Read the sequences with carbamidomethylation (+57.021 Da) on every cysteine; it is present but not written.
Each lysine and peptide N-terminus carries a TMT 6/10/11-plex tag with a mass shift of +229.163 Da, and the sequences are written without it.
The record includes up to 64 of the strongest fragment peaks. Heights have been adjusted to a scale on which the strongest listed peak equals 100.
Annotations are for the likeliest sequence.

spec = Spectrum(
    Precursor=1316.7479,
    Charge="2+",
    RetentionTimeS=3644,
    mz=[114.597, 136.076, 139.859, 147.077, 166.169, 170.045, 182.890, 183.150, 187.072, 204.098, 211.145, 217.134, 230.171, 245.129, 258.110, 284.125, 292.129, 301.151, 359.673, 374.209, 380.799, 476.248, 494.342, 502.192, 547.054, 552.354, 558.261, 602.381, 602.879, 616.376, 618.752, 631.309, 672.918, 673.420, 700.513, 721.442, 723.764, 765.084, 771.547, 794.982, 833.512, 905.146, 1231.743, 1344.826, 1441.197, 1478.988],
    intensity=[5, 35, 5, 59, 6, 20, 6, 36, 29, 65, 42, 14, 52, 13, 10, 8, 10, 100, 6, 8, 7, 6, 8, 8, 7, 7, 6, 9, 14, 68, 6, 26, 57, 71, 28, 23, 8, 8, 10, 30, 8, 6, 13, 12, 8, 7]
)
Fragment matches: 136.08 -> Y immonium, 147.08 -> y1, 183.15 -> internal-LP-CO, 187.07 -> y2-NH3, 204.10 -> y2, 211.15 -> internal-LP, 217.13 -> internal-PF-CO, 230.17 -> whole tag, 245.13 -> internal-PF, 258.11 -> internal-QE, 284.13 -> y3-NH3, 292.13 -> internal-YQ, 301.15 -> y3, 374.21 -> internal-PLY, 558.26 -> y5, 631.31 -> internal-PLYQE, 673.42 -> internal-KAPF, 700.51 -> b2, 721.44 -> b9++, 771.55 -> b3, 794.98 -> b10++, 1231.74 -> b7, 1344.83 -> b8
Putative peptide: LKAPFSELPFLPLYQEPGQ
Chance of being right: 0.99
Chemical formula: C121[13C]8H196N24[15N]2O32
Theoretical neutral mass: 2631.4718 Da
Error: +3.6 ppm
Share of listed intensity explained: 71%
Backbone bonds with an ion: 10 of 18
Protein: Isoform 2 of Nuclear receptor-interacting protein 2 (Nrip2, Q9JHR9-2)
Residues: 211-229
Observed mass: 2631.481 Da
Order taken from the database: L1-K2, P4-E7, L11-Y14, Q15-E16

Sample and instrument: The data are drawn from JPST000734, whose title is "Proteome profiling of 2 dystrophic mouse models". In terms of species, the sample is from Mus musculus. Recorded for this sample: strain: C57BL/6 background; material: tibialis anterior muscle; health: mixed: healthy and Duchenne muscular dystrophy models; time: 80 weeks of age; multiplexed genotypes: wild type, mdx, mdx52 (3 mice each); fraction: IEF fraction 53. Proteins were cut into peptides with trypsin. Fragmentation was carried out by HCD, with Q Exactive as the instrument.